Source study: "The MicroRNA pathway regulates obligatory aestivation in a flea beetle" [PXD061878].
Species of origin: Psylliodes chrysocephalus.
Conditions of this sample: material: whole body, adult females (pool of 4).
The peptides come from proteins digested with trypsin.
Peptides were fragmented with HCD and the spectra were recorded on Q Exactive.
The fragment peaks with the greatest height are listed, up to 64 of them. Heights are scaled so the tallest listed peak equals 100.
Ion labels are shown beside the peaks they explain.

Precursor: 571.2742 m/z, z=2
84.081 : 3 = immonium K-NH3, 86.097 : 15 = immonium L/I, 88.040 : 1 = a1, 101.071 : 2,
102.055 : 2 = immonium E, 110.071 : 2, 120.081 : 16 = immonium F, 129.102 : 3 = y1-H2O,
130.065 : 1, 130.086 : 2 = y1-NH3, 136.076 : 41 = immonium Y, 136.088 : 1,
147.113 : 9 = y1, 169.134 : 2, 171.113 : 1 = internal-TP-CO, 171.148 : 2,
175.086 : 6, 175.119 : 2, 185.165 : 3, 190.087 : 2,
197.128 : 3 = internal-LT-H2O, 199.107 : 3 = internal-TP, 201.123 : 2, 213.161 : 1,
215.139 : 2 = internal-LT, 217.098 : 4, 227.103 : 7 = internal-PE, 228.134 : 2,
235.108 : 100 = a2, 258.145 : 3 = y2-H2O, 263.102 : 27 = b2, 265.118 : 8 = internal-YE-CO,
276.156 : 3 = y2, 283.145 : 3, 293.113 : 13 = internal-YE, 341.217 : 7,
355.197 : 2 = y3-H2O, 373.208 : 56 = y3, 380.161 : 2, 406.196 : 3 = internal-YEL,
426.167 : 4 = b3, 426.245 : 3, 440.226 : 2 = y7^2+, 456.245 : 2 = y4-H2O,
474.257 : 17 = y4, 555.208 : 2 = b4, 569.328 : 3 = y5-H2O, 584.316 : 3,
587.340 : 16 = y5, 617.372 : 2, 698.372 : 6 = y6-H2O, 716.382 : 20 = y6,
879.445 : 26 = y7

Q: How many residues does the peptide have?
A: Peptide length = 9 residues.

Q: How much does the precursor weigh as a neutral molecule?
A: With 1.00728 as the proton mass, (m/z − 1.00728) × 2 = 1140.534 Da.

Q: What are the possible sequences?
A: DFYELTPEK
Estimated confidence: 99%
Alternatives: none

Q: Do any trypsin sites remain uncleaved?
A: Missed cleavages: none.

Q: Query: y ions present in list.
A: y1, y2, y3, y4, y5, y6 and y7.

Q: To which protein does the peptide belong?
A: Alpha-1,4 glucan phosphorylase (PSYICH_LOCUS817, A0A9P0CIF6), residues 471 to 479.